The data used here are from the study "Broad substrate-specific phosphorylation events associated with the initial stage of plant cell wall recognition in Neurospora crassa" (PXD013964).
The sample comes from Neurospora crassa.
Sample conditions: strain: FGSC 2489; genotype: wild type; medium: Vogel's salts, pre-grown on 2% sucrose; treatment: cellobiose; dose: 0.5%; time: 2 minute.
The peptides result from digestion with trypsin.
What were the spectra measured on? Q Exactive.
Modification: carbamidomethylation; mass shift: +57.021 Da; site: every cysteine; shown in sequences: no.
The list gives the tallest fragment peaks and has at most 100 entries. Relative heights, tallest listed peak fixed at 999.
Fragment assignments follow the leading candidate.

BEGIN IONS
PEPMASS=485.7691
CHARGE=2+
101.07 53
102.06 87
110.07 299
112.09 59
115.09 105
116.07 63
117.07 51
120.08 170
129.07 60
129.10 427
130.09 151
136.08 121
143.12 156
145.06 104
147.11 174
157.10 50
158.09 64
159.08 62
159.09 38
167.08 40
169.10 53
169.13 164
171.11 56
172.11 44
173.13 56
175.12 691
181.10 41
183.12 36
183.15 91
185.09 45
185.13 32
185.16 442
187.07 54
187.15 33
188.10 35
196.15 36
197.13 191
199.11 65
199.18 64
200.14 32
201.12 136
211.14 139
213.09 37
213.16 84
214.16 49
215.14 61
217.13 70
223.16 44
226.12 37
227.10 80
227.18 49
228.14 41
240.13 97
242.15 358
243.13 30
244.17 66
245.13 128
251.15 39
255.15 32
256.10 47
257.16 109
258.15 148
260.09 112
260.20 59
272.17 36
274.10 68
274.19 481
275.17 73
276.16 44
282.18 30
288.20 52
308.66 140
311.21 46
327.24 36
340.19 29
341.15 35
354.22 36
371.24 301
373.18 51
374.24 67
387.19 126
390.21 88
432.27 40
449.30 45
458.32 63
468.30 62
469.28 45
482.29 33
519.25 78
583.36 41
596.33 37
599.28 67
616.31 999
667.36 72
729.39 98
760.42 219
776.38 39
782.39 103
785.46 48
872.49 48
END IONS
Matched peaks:
ion	m/z
y1 +R	175.12
y3 +NT	390.21
y4 +E	519.25
y5 +P	616.31
y5++	308.66
y6 +L	729.39
b2 +AG	129.07
b3 +L	242.15
y1-NH3	158.09
y3-NH3	373.18
y5-NH3	599.28
a2	101.07
a3	214.16
Imm-E	102.06
Imm-R-NH3	112.09
Best hit: AGLLPENTR (prob. 0.99)
PTMs: none | Formula: C41H71N13O14 | Matched intensity: 28% | Bond coverage: 6 of 8 | Protein: Dipeptidyl peptidase 3 (NCU02701, Q7SH28) | Residues: 254-262 | Organism: Neurospora crassa | Observed mass: 969.524 Da